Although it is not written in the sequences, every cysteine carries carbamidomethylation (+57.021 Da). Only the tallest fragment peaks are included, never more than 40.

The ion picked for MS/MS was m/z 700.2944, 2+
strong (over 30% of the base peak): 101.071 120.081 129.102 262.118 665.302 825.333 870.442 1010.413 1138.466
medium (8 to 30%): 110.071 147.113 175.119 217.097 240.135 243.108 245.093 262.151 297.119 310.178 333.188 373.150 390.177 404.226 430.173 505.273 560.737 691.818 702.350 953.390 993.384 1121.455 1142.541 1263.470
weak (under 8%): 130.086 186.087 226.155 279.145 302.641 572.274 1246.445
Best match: FNQGQCCTAASR
Assignment confidence: high
Next best: none
PTMs: only the fixed ones
Error: -1.9 ppm
From protein: Retinaldehyde dehydrogenase 3 (ALDH1A3, P47895)
Position in protein: 308-319
Taxon: Homo sapiens
Order not fixed by the main ion series: F1-N2
Fragment matches:
101.071  imm(Q)
120.081  imm(F)
175.119  y1+
186.087  internal QG
243.108  internal NQ
245.093  b2-NH3+
262.118  b2+
262.151  y2+
333.188  y3+
373.150  b3-NH3+
390.177  b3+
404.226  y4+
430.173  b4-NH3+
505.273  y5+
560.737  y10-H2O++
665.302  y6+
825.333  y7+
953.390  y8+
993.384  y9-NH3+
1010.413  y9+
1121.455  y10-NH3+
1138.466  y10+

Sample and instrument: Species sampled: Homo sapiens. Recorded for this sample: strain: OVISE; material: cultured cells; genotype: ARID1A mutant with tet-inducible wild-type ARID1A; treatment: doxycycline (ARID1A induction); dose: 1 µg/ml; time: 96 h; medium: RPMI 1640 with 10% fetal calf serum. Acquired with HCD fragmentation.